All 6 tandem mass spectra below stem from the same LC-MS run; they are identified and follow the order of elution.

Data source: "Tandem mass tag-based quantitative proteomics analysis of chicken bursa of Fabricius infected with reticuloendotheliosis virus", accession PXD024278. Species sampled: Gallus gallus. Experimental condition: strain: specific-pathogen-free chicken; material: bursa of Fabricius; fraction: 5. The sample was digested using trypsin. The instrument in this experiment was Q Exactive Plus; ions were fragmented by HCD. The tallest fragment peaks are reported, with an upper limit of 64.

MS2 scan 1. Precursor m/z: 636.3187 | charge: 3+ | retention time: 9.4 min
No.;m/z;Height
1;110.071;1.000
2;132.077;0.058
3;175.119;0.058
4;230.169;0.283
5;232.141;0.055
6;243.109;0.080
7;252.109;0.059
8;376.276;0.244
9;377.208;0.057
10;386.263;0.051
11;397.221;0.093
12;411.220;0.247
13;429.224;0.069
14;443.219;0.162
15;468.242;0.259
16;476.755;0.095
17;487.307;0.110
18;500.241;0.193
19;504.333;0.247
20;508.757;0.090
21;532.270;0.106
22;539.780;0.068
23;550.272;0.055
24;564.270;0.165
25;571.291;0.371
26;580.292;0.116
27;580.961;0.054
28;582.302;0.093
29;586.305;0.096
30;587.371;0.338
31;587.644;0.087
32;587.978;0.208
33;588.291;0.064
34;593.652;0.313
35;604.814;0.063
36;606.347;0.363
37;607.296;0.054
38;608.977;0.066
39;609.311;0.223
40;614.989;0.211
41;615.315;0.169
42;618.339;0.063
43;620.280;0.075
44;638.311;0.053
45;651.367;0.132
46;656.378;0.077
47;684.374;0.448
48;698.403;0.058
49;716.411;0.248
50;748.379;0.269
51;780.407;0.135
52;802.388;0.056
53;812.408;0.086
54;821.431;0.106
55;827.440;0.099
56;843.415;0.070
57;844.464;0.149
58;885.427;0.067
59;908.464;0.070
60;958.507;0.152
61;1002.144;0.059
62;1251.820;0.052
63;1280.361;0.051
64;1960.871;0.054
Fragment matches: 376.276 [y1] | 504.333 [y2] | 651.367 [y3] | 780.407 [y4] | 908.464 [y5] | 580.292 [y7^2] | 377.208 [b1] | 748.379 [b4] | 885.427 [b5] | 443.219 [b5^2] | 500.241 [b6^2] | 564.270 [b7^2] | 487.307 [y2-NH3] | 587.371 [y3-CH4SO] | 716.411 [y4-CH4SO] | 844.464 [y5-CH4SO] | 958.507 [y6-CH4SO] | 571.291 [y7-H2O^2] | 684.374 [b4-CH4SO] | 821.431 [b5-CH4SO] | 620.280 [b8-NH3^2] | 607.296 [a3] | 110.071 [immonium H] | 230.169 [intact tag]
First choice: [TMT6plex]-M[Oxidation]EELHNQEM[Oxidation]QK[TMT6plex] (99%)
Formula: C73[13C]8H133N19[15N]2O27S2
Backbone bonds with an ion: 8 of 10
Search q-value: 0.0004
Precursor neutral mass: 1905.934 Da

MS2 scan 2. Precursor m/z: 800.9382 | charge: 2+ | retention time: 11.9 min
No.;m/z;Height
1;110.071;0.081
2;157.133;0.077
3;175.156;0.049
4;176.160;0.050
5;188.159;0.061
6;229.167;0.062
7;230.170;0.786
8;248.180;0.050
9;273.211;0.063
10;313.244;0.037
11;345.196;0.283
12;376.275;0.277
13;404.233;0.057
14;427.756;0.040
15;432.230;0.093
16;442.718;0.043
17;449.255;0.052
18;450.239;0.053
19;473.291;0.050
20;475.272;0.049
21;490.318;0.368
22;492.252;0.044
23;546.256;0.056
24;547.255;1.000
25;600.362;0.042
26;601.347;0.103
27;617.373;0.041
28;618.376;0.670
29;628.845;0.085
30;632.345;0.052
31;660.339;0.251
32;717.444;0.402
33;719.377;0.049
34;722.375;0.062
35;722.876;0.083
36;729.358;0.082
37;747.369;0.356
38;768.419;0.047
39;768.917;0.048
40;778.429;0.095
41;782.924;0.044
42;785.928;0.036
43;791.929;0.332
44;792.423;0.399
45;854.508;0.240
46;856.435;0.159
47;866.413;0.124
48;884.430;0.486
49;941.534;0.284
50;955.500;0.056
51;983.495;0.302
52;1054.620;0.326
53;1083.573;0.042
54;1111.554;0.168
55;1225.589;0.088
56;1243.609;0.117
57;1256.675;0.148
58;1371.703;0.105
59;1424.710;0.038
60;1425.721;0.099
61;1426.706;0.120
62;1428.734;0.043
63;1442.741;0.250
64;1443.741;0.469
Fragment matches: 376.275 [y1] | 490.318 [y2] | 618.376 [y3] | 717.444 [y4] | 854.508 [y5] | 427.756 [y5^2] | 941.534 [y6] | 1054.620 [y7] | 1256.675 [y9] | 628.845 [y9^2] | 345.196 [b1] | 432.230 [b2] | 547.255 [b3] | 660.339 [b4] | 747.369 [b5] | 884.430 [b6] | 442.718 [b6^2] | 983.495 [b7] | 492.252 [b7^2] | 1111.554 [b8] | 1225.589 [b9] | 473.291 [y2-NH3] | 600.362 [y3-H2O] | 601.347 [y3-NH3] | 729.358 [b5-H2O] | 866.413 [b6-H2O] | 404.233 [a2] | 632.345 [a4] | 719.377 [a5] | 856.435 [a6] | 955.500 [a7] | 791.929 [precursor-H2O^2] | 792.423 [precursor-NH3^2] | 110.071 [immonium H] | 230.170 [intact tag]
First choice: [TMT6plex]-DSDLSHVQNK[TMT6plex] (99%)
Formula: C62[13C]8H115N17[15N]2O23
Backbone bonds with an ion: 9 of 9
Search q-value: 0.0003
Precursor neutral mass: 1599.862 Da

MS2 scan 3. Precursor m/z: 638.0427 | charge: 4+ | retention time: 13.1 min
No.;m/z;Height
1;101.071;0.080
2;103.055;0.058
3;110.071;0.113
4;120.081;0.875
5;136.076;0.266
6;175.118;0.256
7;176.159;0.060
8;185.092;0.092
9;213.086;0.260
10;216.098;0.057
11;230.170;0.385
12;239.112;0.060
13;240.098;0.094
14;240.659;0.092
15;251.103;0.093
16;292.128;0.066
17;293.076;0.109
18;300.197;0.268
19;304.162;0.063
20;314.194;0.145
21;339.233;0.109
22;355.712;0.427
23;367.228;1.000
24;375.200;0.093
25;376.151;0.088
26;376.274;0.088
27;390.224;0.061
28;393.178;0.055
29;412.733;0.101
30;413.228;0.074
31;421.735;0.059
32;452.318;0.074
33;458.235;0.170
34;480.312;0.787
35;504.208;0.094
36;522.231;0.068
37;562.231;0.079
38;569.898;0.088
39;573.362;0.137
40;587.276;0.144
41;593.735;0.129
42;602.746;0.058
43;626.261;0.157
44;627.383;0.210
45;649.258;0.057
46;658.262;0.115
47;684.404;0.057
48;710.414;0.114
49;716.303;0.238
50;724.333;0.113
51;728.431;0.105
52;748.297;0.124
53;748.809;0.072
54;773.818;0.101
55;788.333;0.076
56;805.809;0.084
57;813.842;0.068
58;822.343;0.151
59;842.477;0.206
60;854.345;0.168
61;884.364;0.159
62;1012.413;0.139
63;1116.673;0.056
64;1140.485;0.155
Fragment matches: 175.118 [y1] | 304.162 [y2] | 375.200 [y3] | 522.231 [y4] | 788.333 [y6] | 602.746 [y9^2] | 748.297 [y11^2] | 805.809 [y12^2] | 854.345 [y13^2] | 569.898 [y13^3] | 367.228 [b1] | 480.312 [b2] | 240.659 [b2^2] | 627.383 [b3] | 314.194 [b3^2] | 728.431 [b4] | 842.477 [b5] | 421.735 [b5^2] | 458.235 [y4-CH4SO] | 587.276 [y5-CH4SO] | 724.333 [y6-CH4SO] | 884.364 [y7-CH4SO] | 1140.485 [y9-CH4SO] | 593.735 [y9-H2O^2] | 658.262 [y10-NH3^2] | 716.303 [y11-CH4SO^2] | 773.818 [y12-CH4SO^2] | 822.343 [y13-CH4SO^2] | 710.414 [b4-H2O] | 355.712 [b4-H2O^2] | 412.733 [b5-H2O^2] | 413.228 [b5-NH3^2] | 339.233 [a1] | 452.318 [a2] | 185.092 [int. PD-CO] | 213.086 [int. PD] | 216.098 [int. TN] | 292.128 [int. YQ] | 376.151 [int. PDY] | 504.208 [int. PDYQ] | 101.071 [immonium Q] | 110.071 [immonium H] | 120.081 [immonium F] | 136.076 [immonium Y] | 230.170 [intact tag]
First choice: [TMT6plex]-HLFTNPDYQQQC[Carbamidomethyl]HEM[Oxidation]AER (99%)
Formula: C105[13C]4H162N31[15N]O35S2
Backbone bonds with an ion: 13 of 17
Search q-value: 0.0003
Precursor neutral mass: 2548.142 Da

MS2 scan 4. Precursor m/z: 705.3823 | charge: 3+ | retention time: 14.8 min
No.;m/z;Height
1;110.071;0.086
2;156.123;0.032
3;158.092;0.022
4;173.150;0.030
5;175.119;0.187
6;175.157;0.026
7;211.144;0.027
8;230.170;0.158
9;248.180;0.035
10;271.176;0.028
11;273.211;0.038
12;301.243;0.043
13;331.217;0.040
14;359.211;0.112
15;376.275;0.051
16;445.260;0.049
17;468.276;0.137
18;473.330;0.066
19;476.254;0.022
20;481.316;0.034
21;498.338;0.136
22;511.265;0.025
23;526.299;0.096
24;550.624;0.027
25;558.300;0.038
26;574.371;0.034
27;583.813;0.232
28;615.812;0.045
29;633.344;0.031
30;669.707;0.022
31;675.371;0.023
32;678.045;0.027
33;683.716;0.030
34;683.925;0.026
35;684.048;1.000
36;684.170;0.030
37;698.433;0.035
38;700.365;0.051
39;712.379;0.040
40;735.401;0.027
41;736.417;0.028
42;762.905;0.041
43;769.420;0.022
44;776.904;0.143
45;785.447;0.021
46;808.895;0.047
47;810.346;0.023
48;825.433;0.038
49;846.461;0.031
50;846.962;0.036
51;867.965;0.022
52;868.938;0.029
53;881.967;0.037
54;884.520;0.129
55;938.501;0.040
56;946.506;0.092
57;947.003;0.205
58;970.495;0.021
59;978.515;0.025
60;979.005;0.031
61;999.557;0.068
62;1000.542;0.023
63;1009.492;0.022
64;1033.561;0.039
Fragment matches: 175.119 [y1] | 498.338 [y4] | 785.447 [y7] | 884.520 [y8] | 999.557 [y9] | 736.417 [y11^2] | 359.211 [b1] | 558.300 [b5^2] | 615.812 [b6^2] | 808.895 [b10^2] | 158.092 [y1-NH3] | 271.176 [y2-NH3] | 481.316 [y4-NH3] | 331.217 [a1] | 468.276 [a2] | 684.048 [precursor-CH4SO^3] | 110.071 [immonium H] | 230.170 [intact tag]
First choice: [TMT6plex]-EHM[Oxidation]K[TMT6plex]DDVTGEPLIR (99%)
Formula: C85[13C]8H154N22[15N]2O29S
Backbone bonds with an ion: 7 of 13
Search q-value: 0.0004
Precursor neutral mass: 2113.125 Da

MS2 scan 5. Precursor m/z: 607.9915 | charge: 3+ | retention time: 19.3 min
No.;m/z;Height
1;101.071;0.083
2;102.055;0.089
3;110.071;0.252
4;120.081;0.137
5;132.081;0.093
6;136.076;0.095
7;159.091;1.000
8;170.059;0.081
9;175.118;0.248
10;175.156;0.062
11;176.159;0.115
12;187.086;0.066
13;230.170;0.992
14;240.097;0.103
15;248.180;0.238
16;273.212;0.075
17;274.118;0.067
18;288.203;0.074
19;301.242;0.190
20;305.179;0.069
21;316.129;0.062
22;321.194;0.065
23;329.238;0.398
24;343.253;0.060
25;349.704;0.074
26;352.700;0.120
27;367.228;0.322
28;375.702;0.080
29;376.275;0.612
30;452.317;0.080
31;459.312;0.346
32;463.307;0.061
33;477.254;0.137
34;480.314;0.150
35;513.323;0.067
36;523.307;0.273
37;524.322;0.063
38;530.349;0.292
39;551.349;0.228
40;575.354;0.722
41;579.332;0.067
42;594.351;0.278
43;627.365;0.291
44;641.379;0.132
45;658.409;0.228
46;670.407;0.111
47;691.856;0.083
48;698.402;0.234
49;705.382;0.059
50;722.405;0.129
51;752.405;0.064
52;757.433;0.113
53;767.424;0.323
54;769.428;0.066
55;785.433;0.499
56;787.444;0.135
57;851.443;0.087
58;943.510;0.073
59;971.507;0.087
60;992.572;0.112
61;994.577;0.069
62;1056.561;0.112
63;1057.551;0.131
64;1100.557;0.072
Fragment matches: 376.275 [y1] | 523.307 [y2] | 594.351 [y3] | 722.405 [y4] | 851.443 [y5] | 329.238 [b1] | 513.323 [b3] | 627.365 [b4] | 698.402 [b5] | 785.433 [b6] | 971.507 [b7] | 1100.557 [b8] | 459.312 [y2-CH4SO] | 530.349 [y3-CH4SO] | 658.409 [y4-CH4SO] | 705.382 [y4-NH3] | 787.444 [y5-CH4SO] | 767.424 [b6-H2O] | 301.242 [a1] | 670.407 [a5] | 101.071 [immonium Q] | 102.055 [immonium E] | 159.091 [immonium W] | 230.170 [intact tag]
First choice: [TMT6plex]-VPSNASWEQAM[Oxidation]K[TMT6plex] (99%)
Formula: C74[13C]8H130N18[15N]2O24S
Backbone bonds with an ion: 10 of 11
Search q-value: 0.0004
Precursor neutral mass: 1820.953 Da

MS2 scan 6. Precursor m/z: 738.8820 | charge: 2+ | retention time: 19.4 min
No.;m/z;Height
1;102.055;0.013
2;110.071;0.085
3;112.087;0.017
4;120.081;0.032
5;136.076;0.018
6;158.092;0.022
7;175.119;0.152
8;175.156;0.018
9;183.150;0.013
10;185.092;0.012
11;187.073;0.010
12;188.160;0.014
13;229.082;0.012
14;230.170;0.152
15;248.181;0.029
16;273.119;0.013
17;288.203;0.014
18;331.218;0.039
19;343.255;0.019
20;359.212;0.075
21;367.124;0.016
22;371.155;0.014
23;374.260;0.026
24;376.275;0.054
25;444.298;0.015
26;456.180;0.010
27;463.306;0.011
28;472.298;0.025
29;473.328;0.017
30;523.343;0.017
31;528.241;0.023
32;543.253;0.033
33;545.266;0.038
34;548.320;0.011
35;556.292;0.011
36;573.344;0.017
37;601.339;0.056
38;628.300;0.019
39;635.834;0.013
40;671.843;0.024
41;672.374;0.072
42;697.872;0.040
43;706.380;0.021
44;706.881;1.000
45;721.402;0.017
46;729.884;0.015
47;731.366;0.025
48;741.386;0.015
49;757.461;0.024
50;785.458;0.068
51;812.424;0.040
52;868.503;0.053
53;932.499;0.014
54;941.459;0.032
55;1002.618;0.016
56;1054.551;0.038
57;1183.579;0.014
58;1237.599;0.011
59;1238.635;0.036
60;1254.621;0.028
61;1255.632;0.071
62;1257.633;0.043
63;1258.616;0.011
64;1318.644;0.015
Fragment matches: 175.119 [y1] | 545.266 [y5] | 359.212 [b1] | 472.298 [b2] | 601.339 [b3] | 672.374 [b4] | 785.458 [b5] | 932.499 [b6] | 158.092 [y1-NH3] | 273.119 [y2-NH3] | 528.241 [y5-NH3] | 628.300 [y6-CH4SO] | 741.386 [y7-CH4SO] | 812.424 [y8-CH4SO] | 1054.551 [y10-CH4SO] | 331.218 [a1] | 444.298 [a2] | 573.344 [a3] | 757.461 [a5] | 706.881 [precursor-CH4SO^2] | 371.155 [int. PSAD] | 102.055 [immonium E] | 112.087 [immonium R-NH3] | 230.170 [intact tag]
First choice: [TMT6plex]-ELEALM[Oxidation]PSADR (99%)
Formula: C59[13C]4H106N15[15N]O22S
Backbone bonds with an ion: 7 of 10
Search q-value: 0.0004
Precursor neutral mass: 1475.749 Da